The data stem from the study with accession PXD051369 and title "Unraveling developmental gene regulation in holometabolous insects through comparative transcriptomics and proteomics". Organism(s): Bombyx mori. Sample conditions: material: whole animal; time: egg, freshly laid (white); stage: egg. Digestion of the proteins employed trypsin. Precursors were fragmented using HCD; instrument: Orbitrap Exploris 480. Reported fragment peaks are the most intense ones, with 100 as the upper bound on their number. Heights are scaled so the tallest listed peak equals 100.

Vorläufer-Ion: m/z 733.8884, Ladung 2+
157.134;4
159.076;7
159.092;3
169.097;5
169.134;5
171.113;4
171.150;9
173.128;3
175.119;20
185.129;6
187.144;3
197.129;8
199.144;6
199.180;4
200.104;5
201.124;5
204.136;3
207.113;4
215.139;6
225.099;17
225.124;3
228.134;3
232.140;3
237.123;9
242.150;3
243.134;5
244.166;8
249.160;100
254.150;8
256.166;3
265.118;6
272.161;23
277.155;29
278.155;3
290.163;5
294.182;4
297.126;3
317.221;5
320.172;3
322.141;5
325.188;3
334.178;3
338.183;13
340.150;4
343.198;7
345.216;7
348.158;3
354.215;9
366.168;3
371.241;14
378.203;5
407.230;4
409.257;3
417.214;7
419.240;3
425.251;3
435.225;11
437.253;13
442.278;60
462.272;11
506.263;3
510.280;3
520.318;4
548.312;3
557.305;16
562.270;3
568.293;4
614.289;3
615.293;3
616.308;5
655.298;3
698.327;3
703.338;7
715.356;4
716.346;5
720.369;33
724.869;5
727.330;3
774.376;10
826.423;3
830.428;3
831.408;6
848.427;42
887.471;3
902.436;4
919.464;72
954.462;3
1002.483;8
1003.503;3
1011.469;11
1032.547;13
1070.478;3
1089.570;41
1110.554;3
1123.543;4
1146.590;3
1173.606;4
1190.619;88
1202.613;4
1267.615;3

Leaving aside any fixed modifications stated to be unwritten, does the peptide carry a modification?
None.

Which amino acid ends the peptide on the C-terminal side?
Arginine, symbol R.

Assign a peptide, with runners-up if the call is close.
YITGLAQYDAPVR
Probability: 99%
Alternatives: none close

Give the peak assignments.
- 175.12: y1
- 371.24: y3
- 442.28: y4
- 557.31: y5
- 720.37: y6
- 848.43: y7
- 919.46: y8
- 1032.55: y9
- 1089.57: y10
- 1190.62: y11
- 277.16: b2
- 378.20: b3
- 435.23: b4
- 548.31: b5
- 354.22: y3-NH3
- 425.25: y4-NH3
- 703.34: y6-NH3
- 831.41: y7-NH3
- 902.44: y8-NH3
- 417.21: b4-H2O
- 249.16: a2
- 407.23: a4
- 520.32: a5
- 157.13: int LA-CO
- 159.08: int TG
- 169.10: int AP
- 169.13: int PV-CO
- 171.11: int GL
- 185.13: int LA
- 187.14: int IT-CO
- 197.13: int PV
- 200.10: int AQ
- 215.14: int IT
- 242.15: int GLA
- 254.15: int ITG-H2O
- 272.16: int ITG
- 343.20: int TGLA

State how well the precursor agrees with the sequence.
From the calculated m/z, 733.8855, an error of +3.9 ppm follows.